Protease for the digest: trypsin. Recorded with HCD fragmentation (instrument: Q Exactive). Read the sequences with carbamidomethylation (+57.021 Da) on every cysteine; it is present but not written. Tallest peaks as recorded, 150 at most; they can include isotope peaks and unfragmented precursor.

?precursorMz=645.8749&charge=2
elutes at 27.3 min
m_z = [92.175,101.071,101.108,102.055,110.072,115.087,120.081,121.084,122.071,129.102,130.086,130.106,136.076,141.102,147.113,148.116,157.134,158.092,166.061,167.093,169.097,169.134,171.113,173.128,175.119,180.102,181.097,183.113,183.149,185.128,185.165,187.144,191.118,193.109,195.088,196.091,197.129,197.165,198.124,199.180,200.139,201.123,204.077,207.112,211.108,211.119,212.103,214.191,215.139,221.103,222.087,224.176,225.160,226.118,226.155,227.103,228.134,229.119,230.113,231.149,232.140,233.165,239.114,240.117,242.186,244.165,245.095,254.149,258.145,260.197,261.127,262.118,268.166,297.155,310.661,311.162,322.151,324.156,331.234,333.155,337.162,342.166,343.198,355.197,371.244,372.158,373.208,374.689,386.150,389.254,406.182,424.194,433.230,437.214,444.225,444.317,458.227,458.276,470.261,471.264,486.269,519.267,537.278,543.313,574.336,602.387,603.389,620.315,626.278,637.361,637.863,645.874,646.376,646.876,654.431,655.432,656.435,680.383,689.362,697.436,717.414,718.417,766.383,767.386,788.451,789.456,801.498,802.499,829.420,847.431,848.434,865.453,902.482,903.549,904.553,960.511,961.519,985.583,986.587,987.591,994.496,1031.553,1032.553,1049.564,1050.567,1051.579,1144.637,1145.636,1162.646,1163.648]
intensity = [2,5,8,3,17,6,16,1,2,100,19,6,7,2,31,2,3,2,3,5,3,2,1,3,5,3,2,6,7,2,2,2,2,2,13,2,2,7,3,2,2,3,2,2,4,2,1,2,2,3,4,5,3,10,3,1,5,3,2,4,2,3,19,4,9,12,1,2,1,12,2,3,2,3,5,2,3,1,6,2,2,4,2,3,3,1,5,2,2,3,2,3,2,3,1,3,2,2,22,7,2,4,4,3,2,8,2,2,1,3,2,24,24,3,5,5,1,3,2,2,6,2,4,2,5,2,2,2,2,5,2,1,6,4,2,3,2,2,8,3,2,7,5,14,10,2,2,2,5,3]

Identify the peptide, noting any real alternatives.
KLFNADGTLAIK
Est. probability: 99%
Close rivals: n/a

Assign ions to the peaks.
129.102 [y1-H2O], 147.113 [y1], 645.874 [precursor++], 646.376 [precursor++ M+1], 130.086 [y1-NH3], 120.081 [F immonium], 1049.564 [y10], 260.197 [y2], 1050.567 [y10 M+1], 242.186 [b2], 602.387 [y6], 101.108 [a1], 1031.553 [b10], 130.106 [y1-H2O M+1], 331.234 [y3], 717.414 [y7], 1032.553 [b10 M+1], 788.451 [y8], 224.176 [b2-H2O], 1162.646 [y11], 847.431 [b8], 389.254 [b3], 371.244 [b3-H2O], 960.511 [b9], 1163.648 [y11 M+1], 646.876 [precursor++ M+2], 637.361 [precursor-NH3++], 225.160 [b2-NH3], 444.317 [y4], 486.269 [b4-NH3], 214.191 [a2], 961.519 [b9 M+1], 603.389 [y6 M+1], 1051.579 [y10 M+2], 1145.636 [b11 M+1], 343.198 [int(GTLA)], 789.456 [y8 M+1], 829.420 [b8-H2O], 689.362 [b6], 637.863 [precursor-NH3++ M+1], 1144.637 [b11], 848.434 [b8 M+1], 148.116 [y1 M+1], 333.155 [int(FNA)], 574.336 [b5], 718.417 [y7 M+1], 121.084 [F immonium M+1]

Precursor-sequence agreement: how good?
The computed m/z is 645.8744; the error is therefore +0.7 ppm.

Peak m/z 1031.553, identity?
The peak at m/z 1031.553 is b10: the first 10 residues (KLFNADGTLA), charge 1+.

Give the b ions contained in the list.
b2, b3, b5, b6, b8, b9, b10 and b11.

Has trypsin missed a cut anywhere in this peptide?
Cleavage did not occur after K1; the total is 1.